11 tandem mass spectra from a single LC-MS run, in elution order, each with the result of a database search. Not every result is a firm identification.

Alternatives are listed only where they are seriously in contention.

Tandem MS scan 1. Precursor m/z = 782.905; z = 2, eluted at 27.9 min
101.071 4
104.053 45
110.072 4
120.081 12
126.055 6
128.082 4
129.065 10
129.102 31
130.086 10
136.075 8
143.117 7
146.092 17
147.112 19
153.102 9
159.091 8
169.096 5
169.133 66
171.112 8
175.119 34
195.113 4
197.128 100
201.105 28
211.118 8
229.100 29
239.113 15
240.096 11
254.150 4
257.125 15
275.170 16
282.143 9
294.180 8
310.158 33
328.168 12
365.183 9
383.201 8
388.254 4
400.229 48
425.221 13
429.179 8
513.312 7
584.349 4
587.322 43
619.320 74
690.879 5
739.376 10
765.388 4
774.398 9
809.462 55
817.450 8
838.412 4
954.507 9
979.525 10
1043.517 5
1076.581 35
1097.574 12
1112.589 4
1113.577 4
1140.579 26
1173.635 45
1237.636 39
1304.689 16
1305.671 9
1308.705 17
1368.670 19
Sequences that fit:
#1 VPMPPAM[Dioxidation]PQALPAGR, 90%
Elemental formula: C68H113N19O19S2 | Share of listed intensity explained: 58% | Observed mass: 1563.795 Da
Assigned peaks: Imm-Q at 101.071 | Imm-M at 104.053 | internal-AG at 129.065 | internal-PA at 169.096 | a2 at 169.133 | y1 at 175.119 | internal-PP at 195.113 | b2 at 197.128 | internal-PM-28 at 201.105 | internal-PM at 229.100 | b3-18 at 310.158 | b3 at 328.168 | y4-17 at 383.201 | y4 at 400.229 | b4 at 425.221 | internal-PPAM[Dioxidation] at 429.179 | y5 at 513.312 | y6 at 584.349 | y12^2 at 619.320 | y8 at 809.462 | y11 at 1140.579 | y12 at 1237.636 | y13 at 1368.670

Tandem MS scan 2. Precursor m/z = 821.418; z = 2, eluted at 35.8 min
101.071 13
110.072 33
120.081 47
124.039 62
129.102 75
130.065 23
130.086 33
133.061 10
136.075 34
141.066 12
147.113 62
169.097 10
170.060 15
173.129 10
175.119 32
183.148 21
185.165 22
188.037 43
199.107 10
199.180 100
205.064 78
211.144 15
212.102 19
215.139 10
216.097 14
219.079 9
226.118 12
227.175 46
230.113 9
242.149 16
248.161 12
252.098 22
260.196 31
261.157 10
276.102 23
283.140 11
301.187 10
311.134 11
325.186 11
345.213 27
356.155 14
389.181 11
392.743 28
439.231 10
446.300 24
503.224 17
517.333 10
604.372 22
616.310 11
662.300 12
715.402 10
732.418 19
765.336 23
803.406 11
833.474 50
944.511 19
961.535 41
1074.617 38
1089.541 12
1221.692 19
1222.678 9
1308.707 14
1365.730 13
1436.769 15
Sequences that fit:
#1 GM[Oxidation]AGSFLQTQSASVLK via the M+1 peak, 99%
Elemental formula: C70H117N19O24S | Share of listed intensity explained: 50% | Observed mass: 1640.821 Da (M+1 peak)
Assigned peaks: Imm-Q at 101.071 | Imm-F at 120.081 | y1-18 at 129.102 | y1-17 at 130.086 | b2-64 at 141.066 | y1 at 147.113 | b2 at 205.064 | b3-64 at 212.102 | internal-AGS at 216.097 | y2 at 260.196 | b3 at 276.102 | b5-64 at 356.155 | y4 at 446.300 | b6-64 at 503.224 | y5 at 517.333 | y6 at 604.372 | b7-64 at 616.310 | b7-18 at 662.300 | y7-17 at 715.402 | y7 at 732.418 | y8 at 833.474 | y9-17 at 944.511 | y9 at 961.535 | y10 at 1074.617 | y11 at 1221.692 | y12 at 1308.707 | y13 at 1365.730 | y14 at 1436.769

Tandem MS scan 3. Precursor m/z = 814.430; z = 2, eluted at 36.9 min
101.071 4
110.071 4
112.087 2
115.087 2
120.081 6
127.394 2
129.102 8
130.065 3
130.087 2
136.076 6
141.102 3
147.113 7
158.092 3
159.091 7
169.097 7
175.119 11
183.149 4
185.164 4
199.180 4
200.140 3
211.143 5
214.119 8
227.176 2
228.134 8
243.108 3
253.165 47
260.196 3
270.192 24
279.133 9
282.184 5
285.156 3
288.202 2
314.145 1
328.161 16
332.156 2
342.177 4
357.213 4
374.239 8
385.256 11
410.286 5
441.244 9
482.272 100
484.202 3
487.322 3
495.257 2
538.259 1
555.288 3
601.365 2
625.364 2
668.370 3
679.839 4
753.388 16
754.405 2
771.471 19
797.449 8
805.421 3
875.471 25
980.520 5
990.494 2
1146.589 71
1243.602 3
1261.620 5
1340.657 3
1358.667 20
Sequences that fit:
#1 LRPN[Deamidated]GVDVQWLSSR, 99%
Elemental formula: C71H114N22O22 | Share of listed intensity explained: 64% | Observed mass: 1626.845 Da
Assigned peaks: Imm-Q at 101.071 | Imm-R-17 at 112.087 | y1-17 at 158.092 | Imm-W at 159.091 | y1 at 175.119 | internal-VQ-28 at 200.140 | internal-VQ at 228.134 | b2-17 at 253.165 | b2 at 270.192 | y3-17 at 332.156 | b4 at 482.272 | internal-PN[Deamidated]GVD at 484.202 | y12^2 at 679.839 | b7 at 753.388 | precursor-18^2 at 805.421 | y7 at 875.471 | b9 at 980.520 | y8 at 990.494 | y10 at 1146.589 | y11-18 at 1243.602 | y11 at 1261.620 | y12-18 at 1340.657 | y12 at 1358.667

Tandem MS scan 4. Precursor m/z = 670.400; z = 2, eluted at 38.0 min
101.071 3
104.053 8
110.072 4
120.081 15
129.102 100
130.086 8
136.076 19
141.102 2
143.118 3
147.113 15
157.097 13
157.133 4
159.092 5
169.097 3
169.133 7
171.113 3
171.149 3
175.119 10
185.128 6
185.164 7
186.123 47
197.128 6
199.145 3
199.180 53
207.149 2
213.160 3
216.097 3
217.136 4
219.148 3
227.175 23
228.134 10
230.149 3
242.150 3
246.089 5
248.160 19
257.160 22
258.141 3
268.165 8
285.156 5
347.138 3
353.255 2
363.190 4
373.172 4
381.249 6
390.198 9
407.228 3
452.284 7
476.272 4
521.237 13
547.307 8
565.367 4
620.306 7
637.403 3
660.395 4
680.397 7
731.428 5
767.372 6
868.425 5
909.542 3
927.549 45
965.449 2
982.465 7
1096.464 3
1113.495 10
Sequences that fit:
#1 [Carbamyl]-IAGKPVAIALDTK, 90%
Elemental formula: C60H106N16O18 | Share of listed intensity explained: 58% | Observed mass: 1338.785 Da
Assigned peaks: a1 at 129.102 | y1-17 at 130.086 | internal-VA-28 at 143.118 | y1 at 147.113 | b1 at 157.097 | internal-AI-28 at 157.133 | internal-PV-28 at 169.133 | internal-VA at 171.113 | internal-AI at 185.128 | internal-GK at 186.123 | internal-PV at 197.128 | b2 at 228.134 | y2-18 at 230.149 | y2 at 248.160 | a3 at 257.160 | internal-PVA at 268.165 | b3 at 285.156 | y3 at 363.190 | internal-PVAI at 381.249 | internal-PVAIA at 452.284 | y4 at 476.272 | y5 at 547.307 | internal-PVAIAL at 565.367 | y6 at 660.395 | y7 at 731.428 | y9-18 at 909.542 | y9 at 927.549

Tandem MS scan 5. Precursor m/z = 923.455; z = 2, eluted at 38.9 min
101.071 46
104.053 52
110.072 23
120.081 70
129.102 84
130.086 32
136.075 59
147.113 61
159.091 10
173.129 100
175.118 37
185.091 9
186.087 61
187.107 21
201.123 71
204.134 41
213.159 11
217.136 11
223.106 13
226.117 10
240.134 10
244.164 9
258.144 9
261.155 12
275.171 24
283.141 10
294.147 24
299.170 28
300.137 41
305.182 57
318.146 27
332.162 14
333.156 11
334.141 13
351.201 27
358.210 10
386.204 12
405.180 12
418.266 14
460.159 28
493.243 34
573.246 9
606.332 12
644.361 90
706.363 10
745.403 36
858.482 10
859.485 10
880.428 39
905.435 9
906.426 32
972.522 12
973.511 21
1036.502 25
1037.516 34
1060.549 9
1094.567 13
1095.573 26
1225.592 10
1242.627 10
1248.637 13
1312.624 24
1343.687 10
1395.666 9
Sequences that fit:
#1 TVGQFSTSPDAFLAQM[Oxidation]K via the M+2 peak, 99%
Elemental formula: C81H126N20O27S | Share of listed intensity explained: 41% | Observed mass: 1844.895 Da (M+2 peak)
Assigned peaks: Imm-Q at 101.071 | Imm-M at 104.053 | Imm-F at 120.081 | y1-18 at 129.102 | y1-17 at 130.086 | y1 at 147.113 | a2 at 173.129 | b2 at 201.123 | b3-18 at 240.134 | b3 at 258.144 | y2 at 294.147 | internal-GQF at 333.156 | internal-DAF at 334.141 | a4 at 358.210 | b4 at 386.204 | y3-17 at 405.180 | y4 at 493.243 | y5 at 606.332 | b9 at 905.435 | y9 at 1036.502

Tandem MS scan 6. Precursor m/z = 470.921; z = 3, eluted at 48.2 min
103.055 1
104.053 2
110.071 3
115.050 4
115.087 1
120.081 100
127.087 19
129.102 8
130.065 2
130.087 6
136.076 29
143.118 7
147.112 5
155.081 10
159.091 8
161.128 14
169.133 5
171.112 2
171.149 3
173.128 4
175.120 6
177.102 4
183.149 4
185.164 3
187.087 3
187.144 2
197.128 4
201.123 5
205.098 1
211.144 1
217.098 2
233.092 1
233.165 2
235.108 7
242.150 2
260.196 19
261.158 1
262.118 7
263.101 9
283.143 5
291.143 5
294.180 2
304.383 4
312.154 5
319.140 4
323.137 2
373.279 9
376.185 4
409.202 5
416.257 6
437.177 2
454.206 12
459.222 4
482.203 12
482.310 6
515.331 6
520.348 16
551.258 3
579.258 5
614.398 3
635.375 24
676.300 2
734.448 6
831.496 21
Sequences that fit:
#1 GGFYGPPVDFIIK via the M+1 peak, 99%
Elemental formula: C70H100N14O17 | Share of listed intensity explained: 76% | Observed mass: 1409.741 Da (M+1 peak)
Assigned peaks: b2 at 115.050 | Imm-F at 120.081 | internal-GP-28 at 127.087 | y1-18 at 129.102 | y1-17 at 130.087 | Imm-Y at 136.076 | y1 at 147.112 | internal-GP at 155.081 | internal-PV-28 at 169.133 | internal-GF-28 at 177.102 | y3^2 at 187.144 | internal-PV at 197.128 | internal-GF at 205.098 | internal-FI-28 at 233.165 | internal-DF-28 at 235.108 | y2 at 260.196 | internal-FI at 261.158 | b3 at 262.118 | internal-DF at 263.101 | internal-PPV at 294.180 | internal-PVD at 312.154 | y3 at 373.279 | internal-DFI at 376.185 | y7^2 at 416.257 | a5 at 454.206 | internal-PVDF at 459.222 | b5 at 482.203 | y4 at 520.348 | a6 at 551.258 | b6 at 579.258 | y5 at 635.375 | y6 at 734.448 | y7 at 831.496

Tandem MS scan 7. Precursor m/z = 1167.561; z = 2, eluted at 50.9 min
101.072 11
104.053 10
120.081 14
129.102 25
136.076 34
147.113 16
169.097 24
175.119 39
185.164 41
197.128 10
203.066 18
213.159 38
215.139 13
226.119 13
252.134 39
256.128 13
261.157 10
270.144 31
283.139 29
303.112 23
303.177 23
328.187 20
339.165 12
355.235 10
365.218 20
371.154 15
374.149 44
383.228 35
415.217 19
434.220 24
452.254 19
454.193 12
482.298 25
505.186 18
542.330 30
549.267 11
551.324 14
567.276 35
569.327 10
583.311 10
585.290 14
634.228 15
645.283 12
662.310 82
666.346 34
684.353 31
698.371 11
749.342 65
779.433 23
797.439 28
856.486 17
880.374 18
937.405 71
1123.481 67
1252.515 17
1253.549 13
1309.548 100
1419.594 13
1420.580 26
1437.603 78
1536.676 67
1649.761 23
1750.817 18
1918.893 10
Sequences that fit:
#1 LVDSPATLVQGEWGMSPMMQR via the M+1 peak, 99%
Elemental formula: C100H161N27O31S3 | Share of listed intensity explained: 73% | Observed mass: 2333.107 Da (M+1 peak)
Assigned peaks: Imm-Q at 101.072 | Imm-M at 104.053 | internal-PA at 169.097 | y1 at 175.119 | a2 at 185.164 | internal-TL-18 at 197.128 | internal-DS at 203.066 | b2 at 213.159 | internal-TL at 215.139 | internal-PAT-18 at 252.134 | internal-SPA at 256.128 | internal-PAT at 270.144 | y2 at 303.177 | b3 at 328.187 | internal-DSPA at 371.154 | internal-PATL at 383.228 | b4 at 415.217 | y3 at 434.220 | internal-PATLV at 482.298 | b6 at 583.311 | y5-17 at 645.283 | y5 at 662.310 | b7-18 at 666.346 | b7 at 684.353 | y6 at 749.342 | b8-18 at 779.433 | b8 at 797.439 | y7 at 880.374 | y8 at 937.405 | y9 at 1123.481 | y10 at 1252.515 | y11 at 1309.548 | y12-18 at 1419.594 | y12-17 at 1420.580 | y12 at 1437.603 | y13 at 1536.676 | y14 at 1649.761 | y15 at 1750.817 | y17 at 1918.893

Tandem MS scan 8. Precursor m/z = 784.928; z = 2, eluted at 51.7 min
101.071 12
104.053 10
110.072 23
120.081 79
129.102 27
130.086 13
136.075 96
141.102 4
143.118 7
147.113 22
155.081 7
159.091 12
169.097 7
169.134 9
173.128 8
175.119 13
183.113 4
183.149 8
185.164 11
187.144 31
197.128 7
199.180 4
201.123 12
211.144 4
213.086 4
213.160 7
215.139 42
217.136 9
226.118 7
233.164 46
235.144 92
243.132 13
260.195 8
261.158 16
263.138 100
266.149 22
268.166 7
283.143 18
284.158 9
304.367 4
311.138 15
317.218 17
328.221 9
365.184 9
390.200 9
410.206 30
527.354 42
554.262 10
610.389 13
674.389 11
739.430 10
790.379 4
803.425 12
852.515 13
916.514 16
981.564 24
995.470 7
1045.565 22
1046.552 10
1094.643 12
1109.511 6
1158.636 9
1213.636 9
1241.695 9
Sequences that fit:
#1 VYFIELEM[Oxidation]PLGLK via the M+1 peak, 99%
Elemental formula: C75H118N14O20S | Share of listed intensity explained: 74% | Observed mass: 1567.841 Da (M+1 peak)
Assigned peaks: Imm-M at 104.053 | Imm-F at 120.081 | y1-18 at 129.102 | y1-17 at 130.086 | Imm-Y at 136.075 | y1 at 147.113 | internal-PL-28 at 183.149 | internal-PL at 211.144 | internal-IE-28 at 215.139 | internal-FI-28 at 233.164 | a2 at 235.144 | internal-IE at 243.132 | y2 at 260.195 | internal-FI at 261.158 | b2 at 263.138 | internal-PLG at 268.166 | internal-YF-28 at 283.143 | internal-YF at 311.138 | y3 at 317.218 | internal-FIE at 390.200 | b3 at 410.206 | y5 at 527.354 | y6-64 at 610.389 | y6 at 674.389 | y7-64 at 739.430 | y7 at 803.425 | y8-64 at 852.515 | y8 at 916.514 | y9-64 at 981.564 | y9 at 1045.565 | y10-64 at 1094.643 | y10 at 1158.636

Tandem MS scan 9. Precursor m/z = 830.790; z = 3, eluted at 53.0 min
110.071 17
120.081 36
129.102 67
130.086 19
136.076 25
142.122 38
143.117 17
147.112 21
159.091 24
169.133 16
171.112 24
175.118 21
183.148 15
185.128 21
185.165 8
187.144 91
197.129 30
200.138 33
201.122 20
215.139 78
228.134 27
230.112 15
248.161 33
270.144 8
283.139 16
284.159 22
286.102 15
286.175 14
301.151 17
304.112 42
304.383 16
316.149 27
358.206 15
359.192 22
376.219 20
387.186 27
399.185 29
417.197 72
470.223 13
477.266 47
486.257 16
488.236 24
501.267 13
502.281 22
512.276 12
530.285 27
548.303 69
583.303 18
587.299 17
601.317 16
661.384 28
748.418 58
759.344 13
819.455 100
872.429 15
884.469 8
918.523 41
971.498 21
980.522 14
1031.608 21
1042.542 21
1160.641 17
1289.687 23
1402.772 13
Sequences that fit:
#1 LSSDIAVSEGKIEELVASIATQTK via the M+1 peak, 99%
Elemental formula: C107H185N27O40 | Share of listed intensity explained: 45% | Observed mass: 2489.348 Da (M+1 peak)
Assigned peaks: y1-18 at 129.102 | y1-17 at 130.086 | y1 at 147.112 | b2 at 201.122 | y2 at 248.161 | b3-18 at 270.144 | internal-ATQ-18 at 283.139 | internal-IAT at 286.175 | internal-ATQ at 301.151 | internal-SDI at 316.149 | y3-18 at 358.206 | y3-17 at 359.192 | y3 at 376.219 | internal-SDIA at 387.186 | y4 at 477.266 | y5-18 at 530.285 | y5 at 548.303 | b6 at 587.299 | y6 at 661.384 | y7 at 748.418 | y8 at 819.455 | y9 at 918.523 | y10 at 1031.608 | y11 at 1160.641 | y12 at 1289.687 | y13 at 1402.772

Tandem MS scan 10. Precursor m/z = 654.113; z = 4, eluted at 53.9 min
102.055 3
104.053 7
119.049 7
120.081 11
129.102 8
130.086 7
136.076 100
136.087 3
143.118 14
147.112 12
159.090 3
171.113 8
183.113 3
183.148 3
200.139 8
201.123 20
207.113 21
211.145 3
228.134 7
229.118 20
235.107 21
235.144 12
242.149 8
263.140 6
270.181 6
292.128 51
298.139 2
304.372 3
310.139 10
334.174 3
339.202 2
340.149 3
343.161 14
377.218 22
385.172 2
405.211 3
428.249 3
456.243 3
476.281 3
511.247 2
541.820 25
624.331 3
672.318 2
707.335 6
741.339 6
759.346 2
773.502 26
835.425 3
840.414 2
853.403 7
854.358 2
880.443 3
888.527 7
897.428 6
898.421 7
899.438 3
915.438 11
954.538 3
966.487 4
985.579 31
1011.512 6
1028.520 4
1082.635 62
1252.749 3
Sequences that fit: no reliable match
Observed mass: 2612.423 Da

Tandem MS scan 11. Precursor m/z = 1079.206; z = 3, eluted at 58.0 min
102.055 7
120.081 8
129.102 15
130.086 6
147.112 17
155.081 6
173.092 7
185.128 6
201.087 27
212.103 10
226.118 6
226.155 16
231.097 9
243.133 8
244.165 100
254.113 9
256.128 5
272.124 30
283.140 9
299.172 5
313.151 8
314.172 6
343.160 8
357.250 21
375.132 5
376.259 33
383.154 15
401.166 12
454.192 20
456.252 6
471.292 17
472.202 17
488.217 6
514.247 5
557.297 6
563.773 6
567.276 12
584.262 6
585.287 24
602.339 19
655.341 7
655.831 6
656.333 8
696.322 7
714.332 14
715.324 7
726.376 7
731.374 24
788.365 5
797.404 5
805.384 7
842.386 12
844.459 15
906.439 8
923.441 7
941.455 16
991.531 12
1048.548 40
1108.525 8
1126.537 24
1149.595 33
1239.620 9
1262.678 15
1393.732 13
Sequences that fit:
#1 EAAEALEQVNAIAAGTATEMLTGFLEMNLPK via the M+2 peak, 99%
Elemental formula: C140H229N35O48S2 | Share of listed intensity explained: 79% | Observed mass: 3234.596 Da (M+2 peak)
Assigned peaks: a1 at 102.055 | Imm-F at 120.081 | y1-18 at 129.102 | y1-17 at 130.086 | y1 at 147.112 | a2 at 173.092 | internal-AL at 185.128 | b2 at 201.087 | y2-18 at 226.155 | internal-TE at 231.097 | internal-LE at 243.133 | y2 at 244.165 | b3-18 at 254.113 | b3 at 272.124 | internal-NAI at 299.172 | internal-EAL at 314.172 | internal-AAEA at 343.160 | y3 at 357.250 | internal-EMN at 375.132 | b4-18 at 383.154 | b4 at 401.166 | b5-18 at 454.192 | y4 at 471.292 | b5 at 472.202 | internal-LEMN at 488.217 | b6-18 at 567.276 | b6 at 585.287 | b7-18 at 696.322 | b7 at 714.332 | y6 at 731.374 | b8 at 842.386 | y7 at 844.459 | b9-18 at 923.441 | b9 at 941.455 | y8 at 991.531 | y9 at 1048.548 | b11-18 at 1108.525 | b11 at 1126.537 | y10 at 1149.595 | b12 at 1239.620 | y11 at 1262.678 | y12 at 1393.732

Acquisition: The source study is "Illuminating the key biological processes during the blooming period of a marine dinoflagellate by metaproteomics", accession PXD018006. Taxon: Prorocentrum donghaiense. Sample conditions: material: cells (field phytoplankton); setting: coastal sea, dinoflagellate bloom area; extract: tryptic peptides, high-pH reversed-phase fraction. Digestion was done with trypsin. Spectra were acquired by HCD fragmentation; the instrument was Q Exactive HF.